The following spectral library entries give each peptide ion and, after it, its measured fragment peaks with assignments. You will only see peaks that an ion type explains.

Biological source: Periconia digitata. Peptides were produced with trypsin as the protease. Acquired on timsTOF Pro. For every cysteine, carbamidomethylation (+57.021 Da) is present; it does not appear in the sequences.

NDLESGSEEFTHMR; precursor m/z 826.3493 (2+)
443.215 1 y3
472.197 1 b4
544.259 2 y4
559.230 1 b5
646.265 1 y11-H2O^2
817.339 2 p-H2O^2
1036.443 1 y8
1093.477 2 y9
1180.499 6 y10
1309.547 2 y11
1422.659 3 y12
1651.692 100 p
P(correct): 0.99